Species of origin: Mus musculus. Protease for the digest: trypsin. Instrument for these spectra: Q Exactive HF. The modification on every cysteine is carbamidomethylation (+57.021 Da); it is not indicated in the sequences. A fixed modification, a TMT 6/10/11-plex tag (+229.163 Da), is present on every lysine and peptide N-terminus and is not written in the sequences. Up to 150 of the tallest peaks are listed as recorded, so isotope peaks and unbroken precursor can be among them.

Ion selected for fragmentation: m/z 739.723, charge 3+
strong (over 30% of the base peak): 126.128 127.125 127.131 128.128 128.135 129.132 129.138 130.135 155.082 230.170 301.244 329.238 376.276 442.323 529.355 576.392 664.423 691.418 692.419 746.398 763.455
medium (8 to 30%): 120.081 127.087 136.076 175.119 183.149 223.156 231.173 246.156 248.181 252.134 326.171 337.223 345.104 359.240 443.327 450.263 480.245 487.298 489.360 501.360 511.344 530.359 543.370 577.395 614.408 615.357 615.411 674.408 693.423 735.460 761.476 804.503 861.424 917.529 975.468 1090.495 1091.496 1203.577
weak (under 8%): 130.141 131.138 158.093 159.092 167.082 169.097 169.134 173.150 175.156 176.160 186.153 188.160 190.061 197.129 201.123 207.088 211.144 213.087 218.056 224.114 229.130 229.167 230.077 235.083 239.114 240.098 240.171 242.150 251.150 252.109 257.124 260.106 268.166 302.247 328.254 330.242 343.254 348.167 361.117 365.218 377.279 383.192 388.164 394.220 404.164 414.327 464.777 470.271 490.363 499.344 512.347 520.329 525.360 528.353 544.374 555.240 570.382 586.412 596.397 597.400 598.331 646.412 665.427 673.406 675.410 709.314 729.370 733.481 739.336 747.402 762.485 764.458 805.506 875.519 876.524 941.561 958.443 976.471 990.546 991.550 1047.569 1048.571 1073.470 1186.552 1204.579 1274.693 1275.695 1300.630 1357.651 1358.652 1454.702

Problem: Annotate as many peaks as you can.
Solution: y(1) = 175.119; y(2) = 246.156; y(3) = 359.240; y(4) = 487.298; y(5) = 615.357; y(6) = 746.398; y(7) = 861.424; y(8) = 975.468; y(9) = 1090.495; y(10) = 1203.577; y(11) = 1300.630; y(12) = 1357.651; y(13) = 1454.702; b(1) = 329.238; b(2) = 442.323; b(3) = 529.355; b(4) = 692.419; b(5) = 763.455; b(7) = 917.529; y(1)-NH3 = 158.093; y(2)-NH3 = 229.130; y(4)-NH3 = 470.271; y(5)-NH3 = 598.331; y(6)-NH3 = 729.370; y(8)-NH3 = 958.443; y(9)-NH3 = 1073.470; y(10)-NH3 = 1186.552; b(3)-H2O = 511.344; b(4)-H2O = 674.408; a(1) = 301.244; a(2) = 414.327; a(3) = 501.360; a(4) = 664.423; a(5) = 735.460; internal-PG-CO = 127.087; internal-PG = 155.082; internal-AP = 169.097; internal-PL-CO = 183.149; internal-LS = 201.123; internal-PL = 211.144; internal-DN = 230.077; internal-QL = 242.150; internal-PGP = 252.134; internal-QQ = 257.124; internal-MQ = 260.106; internal-GPL = 268.166; internal-PLD = 326.171; internal-DND = 345.104; internal-NDM = 361.117; internal-PGPL = 365.218; internal-GPLD = 383.192; internal-MQQ = 388.164; internal-PGPLD = 480.245; internal-PLDND = 555.240; imm. Y = 136.076; cleaved tag = 230.170; reporter ion = 126.128; reporter ion = 127.125; reporter ion = 127.131; reporter ion = 128.128; reporter ion = 128.135; reporter ion = 129.132; reporter ion = 129.138; reporter ion = 130.135; reporter ion = 130.141; reporter ion = 131.138; cleaved tag isotope = 231.173; a(1) isotope = 302.247; b(1) isotope = 330.242; b(2) isotope = 443.327; b(3)-H2O isotope = 512.347; b(3) isotope = 530.359; a(4) isotope = 665.427; b(4)-H2O isotope = 675.410; b(4) isotope = 693.423; y(6) isotope = 747.402; b(5) isotope = 764.458; y(8) isotope = 976.471; y(9) isotope = 1091.496; y(10) isotope = 1204.579; y(12) isotope = 1358.652

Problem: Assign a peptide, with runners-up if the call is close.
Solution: VLSYAPGPLDNDMQQLAR (prob. 99%)
Another precursor seems to contribute: VITAFNDGLNHLDSLK [z=3] - y(1) = 376.276; y(2) = 489.360; b(3) = 543.370; y(3) = 576.392; b(4) = 614.408; y(4) = 691.418; b(5) = 761.476; y(5) = 804.503; b(6) = 875.519; y(6) = 941.561; b(7) = 990.546; b(8) = 1047.569; b(10) = 1274.693